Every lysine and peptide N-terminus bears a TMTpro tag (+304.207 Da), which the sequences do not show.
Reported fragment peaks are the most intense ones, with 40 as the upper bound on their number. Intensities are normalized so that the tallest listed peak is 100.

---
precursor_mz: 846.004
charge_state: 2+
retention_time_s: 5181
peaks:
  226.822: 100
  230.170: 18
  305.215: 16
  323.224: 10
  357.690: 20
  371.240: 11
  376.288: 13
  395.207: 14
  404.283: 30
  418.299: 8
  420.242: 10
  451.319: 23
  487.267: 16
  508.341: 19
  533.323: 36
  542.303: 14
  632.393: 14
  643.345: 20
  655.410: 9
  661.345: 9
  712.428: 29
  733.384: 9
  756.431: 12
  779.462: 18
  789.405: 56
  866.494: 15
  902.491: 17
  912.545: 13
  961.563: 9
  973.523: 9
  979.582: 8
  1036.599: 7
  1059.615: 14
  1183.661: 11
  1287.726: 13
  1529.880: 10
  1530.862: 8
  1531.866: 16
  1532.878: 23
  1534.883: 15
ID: VEVFSLGFGK (very strong)
Modified residues: only the fixed ones
Chemical formula: C68[13C]14H129N13[15N]4O20
Calculated monoisotopic mass: 1689.9951 Da
Cleavages seen: 9 of 9
Protein match: Hypothetical zinc metalloprotease (Bd3787, Q6MGY2)
Species: Bdellovibrio bacteriovorus
Fragment ions: 305.215 = cleaved tag, 376.288 = a_1, 404.283 = b_1, 451.319 = y_1, 508.341 = y_2, 533.323 = b_2, 632.393 = b_3, 655.410 = y_3, 712.428 = y_4, 779.462 = b_4, 866.494 = b_5, 912.545 = y_6, 961.563 = b_6-H2O, 979.582 = b_6, 1036.599 = b_7, 1059.615 = y_7, 1183.661 = b_8, 1287.726 = y_9

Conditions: Sample organism: Bdellovibrio bacteriovorus HD100. Sample details: strain: HD100 and K-12 MG1655; material: cell pellet; genotype: wild type; medium: Ca/HEPES buffer. Protein digestion was performed with trypsin. The mass spectrometer was Orbitrap Fusion Lumos.